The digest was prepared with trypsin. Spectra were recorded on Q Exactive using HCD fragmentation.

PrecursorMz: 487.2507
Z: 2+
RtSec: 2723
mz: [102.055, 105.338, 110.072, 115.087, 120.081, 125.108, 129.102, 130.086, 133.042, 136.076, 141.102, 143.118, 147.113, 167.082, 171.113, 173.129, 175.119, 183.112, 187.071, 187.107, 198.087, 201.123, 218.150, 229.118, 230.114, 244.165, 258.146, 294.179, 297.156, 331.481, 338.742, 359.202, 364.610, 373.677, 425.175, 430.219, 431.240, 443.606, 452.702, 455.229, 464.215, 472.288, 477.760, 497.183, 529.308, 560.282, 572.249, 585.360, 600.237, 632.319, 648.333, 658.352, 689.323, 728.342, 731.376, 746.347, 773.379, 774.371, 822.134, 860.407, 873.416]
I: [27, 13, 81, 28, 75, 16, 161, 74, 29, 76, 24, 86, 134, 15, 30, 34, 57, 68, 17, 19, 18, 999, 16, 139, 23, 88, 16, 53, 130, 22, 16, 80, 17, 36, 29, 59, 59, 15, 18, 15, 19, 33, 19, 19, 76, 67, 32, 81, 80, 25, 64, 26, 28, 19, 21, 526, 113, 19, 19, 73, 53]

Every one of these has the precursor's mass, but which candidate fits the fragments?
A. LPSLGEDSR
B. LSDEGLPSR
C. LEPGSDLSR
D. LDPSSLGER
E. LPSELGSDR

B, peptide LSDEGLPSR. The matched b and y ions number 2 for A, 8 for B, 3 for C, 4 for D and 2 for E.

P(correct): 99%
Annotated peaks: 175.119 = y1 +R, 359.202 = y3 +PS, 472.288 = y4 +L, 529.308 = y5 +G, 658.352 = y6 +E, 773.379 = y7 +D, 860.407 = y8 +S, 201.123 = b2 +LS, 183.112 = b2-18, 173.129 = a2, 102.055 = E immonium
Apparently also in the isolation window: DLGEEHFK [z=2] - 147.113 = y1, 229.118 = b2, 294.179 = y2, 431.240 = y3, 560.282 = y4, 689.323 = y5, 746.347 = y6